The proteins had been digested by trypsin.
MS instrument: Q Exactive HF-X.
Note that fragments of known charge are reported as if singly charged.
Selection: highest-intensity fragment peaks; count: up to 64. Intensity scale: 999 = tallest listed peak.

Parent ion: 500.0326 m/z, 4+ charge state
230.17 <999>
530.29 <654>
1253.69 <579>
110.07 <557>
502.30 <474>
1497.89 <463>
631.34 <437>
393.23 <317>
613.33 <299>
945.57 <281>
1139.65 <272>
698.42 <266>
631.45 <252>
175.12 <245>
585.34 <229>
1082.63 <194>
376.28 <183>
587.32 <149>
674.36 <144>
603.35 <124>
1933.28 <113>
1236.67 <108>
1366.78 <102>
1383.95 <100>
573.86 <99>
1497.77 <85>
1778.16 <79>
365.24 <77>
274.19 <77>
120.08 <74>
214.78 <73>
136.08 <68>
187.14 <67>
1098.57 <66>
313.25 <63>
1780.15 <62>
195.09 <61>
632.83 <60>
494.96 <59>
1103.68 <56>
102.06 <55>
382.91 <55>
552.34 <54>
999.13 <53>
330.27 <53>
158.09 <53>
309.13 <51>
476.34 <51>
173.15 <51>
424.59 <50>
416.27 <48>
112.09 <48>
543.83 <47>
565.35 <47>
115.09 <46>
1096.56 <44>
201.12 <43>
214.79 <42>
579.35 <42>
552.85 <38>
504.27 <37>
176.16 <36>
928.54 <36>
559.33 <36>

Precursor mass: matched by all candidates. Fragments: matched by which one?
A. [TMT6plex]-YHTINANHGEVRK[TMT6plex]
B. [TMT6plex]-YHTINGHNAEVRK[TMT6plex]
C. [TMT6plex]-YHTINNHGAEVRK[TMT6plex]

Candidate B, [TMT6plex]-YHTINGHNAEVRK[TMT6plex]. The counts of b and y ions that match are 8 for A, 11 for B and 9 for C.

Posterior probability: 99%
Fragment ions:
102.06 Imm-E
110.07 Imm-H
112.09 Imm-R-NH3
136.08 Imm-Y
195.09 int GH
230.17 intact tag
309.13 int NGH
365.24 a1
376.28 y1
393.23 b1
416.27 y5++
502.30 a2
530.29 b2
603.35 a3
613.33 b3-H2O
631.34 b3
631.45 y3
928.54 y6-NH3
945.57 y6
1082.63 y7
1139.65 y8
1236.67 y9-NH3
1253.69 y9
1366.78 y10